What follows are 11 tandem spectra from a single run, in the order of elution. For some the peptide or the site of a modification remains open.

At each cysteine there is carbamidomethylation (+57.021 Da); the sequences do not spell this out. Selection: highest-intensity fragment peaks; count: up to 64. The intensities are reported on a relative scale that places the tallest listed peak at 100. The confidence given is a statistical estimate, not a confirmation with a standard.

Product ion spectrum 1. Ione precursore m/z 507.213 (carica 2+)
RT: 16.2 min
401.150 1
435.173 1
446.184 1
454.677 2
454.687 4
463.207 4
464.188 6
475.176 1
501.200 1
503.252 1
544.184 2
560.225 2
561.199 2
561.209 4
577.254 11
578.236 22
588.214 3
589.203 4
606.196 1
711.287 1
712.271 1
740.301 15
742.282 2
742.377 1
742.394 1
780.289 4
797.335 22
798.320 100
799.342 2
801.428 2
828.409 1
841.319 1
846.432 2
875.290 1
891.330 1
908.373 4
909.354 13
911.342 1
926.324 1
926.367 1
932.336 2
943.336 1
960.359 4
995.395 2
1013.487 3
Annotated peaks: 463.207 is y3 +CQR | 578.236 is y4 +N(deam) | 798.320 is y6 +GY | 926.367 is y7 +Q | 446.184 is y3-17 | 560.225 is y4-18 | 561.209 is y4-17 | 909.354 is y7-17
Best candidate: SQGYN(deam)CQR (70%) / SQGYNCQ(deam)R (25%)

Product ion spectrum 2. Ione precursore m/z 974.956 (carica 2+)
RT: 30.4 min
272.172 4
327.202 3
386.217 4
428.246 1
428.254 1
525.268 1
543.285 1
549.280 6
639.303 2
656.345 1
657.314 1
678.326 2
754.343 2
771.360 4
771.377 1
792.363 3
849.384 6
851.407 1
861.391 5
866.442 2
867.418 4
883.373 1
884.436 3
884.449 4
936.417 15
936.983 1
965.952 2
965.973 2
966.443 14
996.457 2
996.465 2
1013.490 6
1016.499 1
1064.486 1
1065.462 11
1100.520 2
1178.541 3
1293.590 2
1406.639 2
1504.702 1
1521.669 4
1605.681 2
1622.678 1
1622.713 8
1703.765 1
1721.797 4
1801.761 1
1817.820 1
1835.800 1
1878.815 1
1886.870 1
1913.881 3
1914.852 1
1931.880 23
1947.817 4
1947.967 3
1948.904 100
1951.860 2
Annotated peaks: 272.172 is y2 +PR | 386.217 is y3 +N | 549.280 is y4 +Y | 678.326 is y5 +E | 792.363 is y6 +N | 849.384 is y7 +G | 936.417 is y8 +S | 1065.462 is y9 +E | 1178.541 is y10 +L | 1406.639 is y12 +NN | 1521.669 is y13 +N(deam) | 1622.713 is y14 +T | 1721.797 is y15 +V | 861.391 is y15(2+) | 1835.800 is y16 +N | 327.202 is b3 +INV | 428.254 is b4 +T | 543.285 is b5 +N(deam) | 657.314 is b6 +N | 771.360 is b7 +N | 884.449 is b8 +L | 1013.490 is b9 +E | 1100.520 is b10 +S | 1605.681 is y14-17 | 1703.765 is y15-18 | 1817.820 is y16-18 | 525.268 is b5-18 | 639.303 is b6-18 | 754.343 is b7-17 | 866.442 is b8-18 | 867.418 is b8-17 | 996.465 is b9-17 | 965.952 is prec-18(2+) | 966.443 is prec-17(2+) | 1948.904 is prec
Best candidate: INVTN(deam)NNLESGNEYNPR (90%) / INVTNNN(deam)LESGNEYNPR (5%)

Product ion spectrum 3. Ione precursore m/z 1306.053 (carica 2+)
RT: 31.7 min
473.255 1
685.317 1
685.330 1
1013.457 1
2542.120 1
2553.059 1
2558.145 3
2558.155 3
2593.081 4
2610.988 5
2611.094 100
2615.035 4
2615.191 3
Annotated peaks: 473.255 is y5 | 685.330 is y7 +PD | 1013.457 is y11 | 2553.059 is y25
Best candidate: GNNVFAYEDSGNQNSPGSSPDGGPSR isolated at M+1 (20%) / GNNVFAYEDSGNQ(deam)NSPGSSPDGGPSR (10%) / GNNVFAYEDSGNQN(deam)SPGSSPDGGPSR (10%) / GNN(deam)VFAYEDSGNQNSPGSSPDGGPSR (5%)

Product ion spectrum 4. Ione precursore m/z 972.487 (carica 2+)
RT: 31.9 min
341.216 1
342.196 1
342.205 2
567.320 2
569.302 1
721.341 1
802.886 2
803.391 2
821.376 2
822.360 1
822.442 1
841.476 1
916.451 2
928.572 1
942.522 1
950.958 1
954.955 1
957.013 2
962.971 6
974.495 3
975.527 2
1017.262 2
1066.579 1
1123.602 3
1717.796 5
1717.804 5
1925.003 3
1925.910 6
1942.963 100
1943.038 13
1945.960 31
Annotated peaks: 567.320 is y4 | 1066.579 is y9 | 1123.602 is y10 +G | 1717.796 is y15 | 342.205 is b3 +IIN(deam) | 821.376 is b7
Best candidate: IIN(deam)YSNDGTQ(deam)VGLKEYK (70%) / IINYSN(deam)DGTQ(deam)VGLKEYK (15%)

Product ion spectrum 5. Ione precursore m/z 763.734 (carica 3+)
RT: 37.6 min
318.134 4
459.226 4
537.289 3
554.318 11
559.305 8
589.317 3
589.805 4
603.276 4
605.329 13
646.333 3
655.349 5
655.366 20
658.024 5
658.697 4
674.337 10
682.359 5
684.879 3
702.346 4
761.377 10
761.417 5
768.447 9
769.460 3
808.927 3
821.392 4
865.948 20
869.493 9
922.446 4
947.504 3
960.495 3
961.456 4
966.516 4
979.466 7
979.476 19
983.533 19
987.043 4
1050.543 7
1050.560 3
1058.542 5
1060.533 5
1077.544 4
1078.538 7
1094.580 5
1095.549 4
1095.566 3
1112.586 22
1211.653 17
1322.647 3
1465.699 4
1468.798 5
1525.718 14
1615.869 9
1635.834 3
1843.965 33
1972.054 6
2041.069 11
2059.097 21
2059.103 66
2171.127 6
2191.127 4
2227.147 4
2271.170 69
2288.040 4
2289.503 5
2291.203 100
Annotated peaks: 554.318 is y4 | 655.366 is y5 +T | 768.447 is y6 +I | 869.493 is y7 +T | 983.533 is y8 +N | 1112.586 is y9 +Q(deam) | 1211.653 is y10 +V | 1468.798 is y13 +TGV | 1615.869 is y14 +F | 865.948 is y15(2+) +D | 1843.965 is y16 +L | 1972.054 is y17 +K | 658.024 is y17(3+) | 2059.097 is y18 +S | 1094.580 is y19(2+) +E | 318.134 is b3 +TES | 559.305 is b5 +KL | 674.337 is b6 +D | 821.392 is b7 +F | 922.446 is b8 +T | 979.476 is b9 +G | 1078.538 is b10 +V | 589.317 is b11(2+) +V | 761.377 is b14(2+) +Q(deam)NT | 537.289 is y4-17 | 966.516 is y8-17 | 1095.549 is y9-17 | 2041.069 is y18-18 | 2171.127 is y19-17 | 961.456 is b9-18 | 1060.533 is b10-18 | 702.346 is b13-17(2+) | 808.927 is b15-18(2+) | 1050.543 is a10
Best candidate: TESKLDFTGVVQ(deam)NTITNHKR (95%)

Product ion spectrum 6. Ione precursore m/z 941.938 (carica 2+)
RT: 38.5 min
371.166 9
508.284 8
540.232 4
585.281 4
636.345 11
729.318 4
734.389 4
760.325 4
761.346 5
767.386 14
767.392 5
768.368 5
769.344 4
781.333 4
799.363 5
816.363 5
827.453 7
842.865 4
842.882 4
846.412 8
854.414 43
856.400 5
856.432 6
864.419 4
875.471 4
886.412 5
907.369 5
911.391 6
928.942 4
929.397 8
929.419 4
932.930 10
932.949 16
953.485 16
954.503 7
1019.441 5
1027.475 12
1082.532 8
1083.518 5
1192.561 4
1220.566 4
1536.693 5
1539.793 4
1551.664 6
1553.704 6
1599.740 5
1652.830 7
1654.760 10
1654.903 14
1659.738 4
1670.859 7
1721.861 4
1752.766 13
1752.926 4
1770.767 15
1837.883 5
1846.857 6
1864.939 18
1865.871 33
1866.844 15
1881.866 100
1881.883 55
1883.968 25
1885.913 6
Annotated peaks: 508.284 is y4 | 636.345 is y5 +Q | 767.386 is y6 +M | 854.414 is y7 +S | 953.485 is y8 +V | 1082.532 is y9 +E | 929.397 is b8 | 1192.561 is y10-18 | 1536.693 is y13-18 | 769.344 is y13-17(2+) | 540.232 is b5-18 | 932.930 is prec-17(2+) | 1881.866 is prec
Best candidate: IDVDN(deam)NQEVSMQYGIR isolated at M+1 (55%) / IDVDNN(deam)QEVSMQYGIR isolated at M+1 (35%)

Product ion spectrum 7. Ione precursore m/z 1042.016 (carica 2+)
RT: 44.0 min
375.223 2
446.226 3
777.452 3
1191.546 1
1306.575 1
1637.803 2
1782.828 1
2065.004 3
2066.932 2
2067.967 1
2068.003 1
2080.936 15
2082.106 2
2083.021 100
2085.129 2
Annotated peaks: 446.226 is y4 | 1191.546 is y10 | 1306.575 is y11 +N(deam) | 1782.828 is y15 | 777.452 is b7 | 1637.803 is b14 | 2083.021 is prec
Best candidate: KATSIYLN(deam)NWMSNIPDSK (55%)

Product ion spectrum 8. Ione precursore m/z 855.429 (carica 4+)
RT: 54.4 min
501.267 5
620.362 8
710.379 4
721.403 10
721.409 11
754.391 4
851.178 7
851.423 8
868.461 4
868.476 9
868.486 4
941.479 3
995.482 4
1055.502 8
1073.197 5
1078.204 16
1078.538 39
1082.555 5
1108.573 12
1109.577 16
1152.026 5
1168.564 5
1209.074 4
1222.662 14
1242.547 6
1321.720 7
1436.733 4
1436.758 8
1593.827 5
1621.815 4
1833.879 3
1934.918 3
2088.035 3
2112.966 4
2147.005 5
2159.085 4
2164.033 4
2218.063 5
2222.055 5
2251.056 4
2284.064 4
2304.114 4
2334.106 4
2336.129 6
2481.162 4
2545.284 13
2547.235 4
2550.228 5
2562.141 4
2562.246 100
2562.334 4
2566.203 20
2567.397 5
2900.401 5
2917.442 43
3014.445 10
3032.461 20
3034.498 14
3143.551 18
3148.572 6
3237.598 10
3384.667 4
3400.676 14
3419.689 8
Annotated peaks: 620.362 is y6 | 721.409 is y7 +T | 868.476 is y8 +F | 941.479 is y17(2+) | 2917.442 is y26 | 501.267 is b5 | 2222.055 is b20 | 2550.228 is b23 +ITN | 2900.401 is y26-17 | 3014.445 is y27-17 | 2147.005 is b19-18
Best candidate: SVSLNPVNFDKTFSFDHQTGITNFTSSVSLK isolated at M+1 (25%) / SVSLNPVNFDKTFSFDHQ(deam)TGITNFTSSVSLK (15%) / SVSLNPVN(deam)FDKTFSFDHQTGITNFTSSVSLK (10%)

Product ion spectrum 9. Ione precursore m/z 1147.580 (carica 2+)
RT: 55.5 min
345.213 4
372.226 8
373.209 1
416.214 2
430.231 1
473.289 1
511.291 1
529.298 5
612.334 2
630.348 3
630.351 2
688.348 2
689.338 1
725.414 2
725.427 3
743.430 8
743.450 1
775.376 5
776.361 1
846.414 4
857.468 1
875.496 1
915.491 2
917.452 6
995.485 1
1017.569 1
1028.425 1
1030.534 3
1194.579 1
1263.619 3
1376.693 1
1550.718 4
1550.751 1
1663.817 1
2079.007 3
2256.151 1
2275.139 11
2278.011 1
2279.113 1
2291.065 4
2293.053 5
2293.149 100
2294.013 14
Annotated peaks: 372.226 is y3 +PQK | 688.348 is y6 +GCV | 775.376 is y7 +S | 846.414 is y8 +A | 917.452 is y9 +A | 1030.534 is y10 +I | 1550.718 is y15 | 1663.817 is y16 +L | 2079.007 is y20 | 430.231 is b4 | 529.298 is b5 +V | 630.348 is b6 +T | 743.430 is b7 +L | 857.468 is b8 +N | 1263.619 is b12 | 1376.693 is b13 +I | 511.291 is b5-18 | 612.334 is b6-18 | 725.414 is b7-18 | 2293.149 is prec | 416.214 is int(TSQV)
Best candidate: ITSQVTLNGN(deam)AYIAASGCVPQK isolated at M+1 (90%)

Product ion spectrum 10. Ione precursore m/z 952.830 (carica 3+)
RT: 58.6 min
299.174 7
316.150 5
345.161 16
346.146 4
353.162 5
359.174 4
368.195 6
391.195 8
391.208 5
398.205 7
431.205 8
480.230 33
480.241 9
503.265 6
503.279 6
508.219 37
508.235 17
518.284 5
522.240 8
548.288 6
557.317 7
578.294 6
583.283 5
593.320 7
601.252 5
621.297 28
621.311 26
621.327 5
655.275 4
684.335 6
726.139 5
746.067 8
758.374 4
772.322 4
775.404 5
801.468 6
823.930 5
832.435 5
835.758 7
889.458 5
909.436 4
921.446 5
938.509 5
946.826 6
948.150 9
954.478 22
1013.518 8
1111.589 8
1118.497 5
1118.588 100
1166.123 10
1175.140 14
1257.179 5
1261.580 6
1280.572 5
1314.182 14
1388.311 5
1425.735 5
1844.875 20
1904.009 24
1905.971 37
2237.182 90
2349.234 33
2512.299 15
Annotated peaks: 1013.518 is y18(2+) | 1118.588 is y20(2+) +PI | 2349.234 is y21 +I | 1175.140 is y21(2+) | 2512.299 is y22 +Y | 345.161 is b3 +MVN | 508.219 is b4 +Y | 621.311 is b5 +I | 1166.123 is y21-18(2+) | 480.230 is a4 | 946.826 is prec-18(3+) | 316.150 is int(VSQ(deam)) | 391.195 is int(NYI)
Best candidate: MVNYIPIEGMVSQ(deam)NVLNKIHN(deam)IEAK (10%) / MVNYIPIEGMVSQ(deam)NVLN(deam)KIHNIEAK (10%) / MVNYIPIEGMVSQN(deam)VLNKIHN(deam)IEAK (10%) / MVNYIPIEGMVSQ(deam)N(deam)VLNKIHNIEAK (10%)

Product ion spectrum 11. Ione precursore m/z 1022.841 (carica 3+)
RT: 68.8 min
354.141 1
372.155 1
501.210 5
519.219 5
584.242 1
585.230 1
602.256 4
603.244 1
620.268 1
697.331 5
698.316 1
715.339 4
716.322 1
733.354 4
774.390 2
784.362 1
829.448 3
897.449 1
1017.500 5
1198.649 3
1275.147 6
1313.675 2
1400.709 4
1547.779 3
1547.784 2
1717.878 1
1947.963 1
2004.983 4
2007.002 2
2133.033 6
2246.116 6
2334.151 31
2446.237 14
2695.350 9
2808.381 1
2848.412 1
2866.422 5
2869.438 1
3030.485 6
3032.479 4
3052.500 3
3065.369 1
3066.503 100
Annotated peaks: 829.448 is y6 | 1198.649 is y10 | 1313.675 is y11 +N(deam) | 1400.709 is y12 +S | 1547.779 is y13 +F | 774.390 is y13(2+) | 1717.878 is y15 +GL | 1947.963 is y17 +TE | 2004.983 is y18 +G | 2334.151 is y21 +SLE | 2695.350 is y24 +FTI | 2866.422 is y26 +GN | 372.155 is b4 | 519.219 is b5 +F | 620.268 is b6 +T | 733.354 is b7 +I | 2848.412 is y26-18 | 354.141 is b4-18 | 501.210 is b5-18 | 602.256 is b6-18 | 603.244 is b6-17 | 715.339 is b7-18 | 716.322 is b7-17 | 3066.503 is prec
Best candidate: EAGNFTISLEGTEGLFSN(deam)GQAIYLYDKK (90%)

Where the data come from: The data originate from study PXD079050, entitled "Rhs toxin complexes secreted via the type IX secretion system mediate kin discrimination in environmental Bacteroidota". Sample source (organism): Chryseobacterium nematophagum. Sample details: material: culture supernatant (secreted proteins); genotype: wild type; time: overnight culture; extract: TCA precipitation. Digestion protease: trypsin. Acquisition was done on timsTOF HT.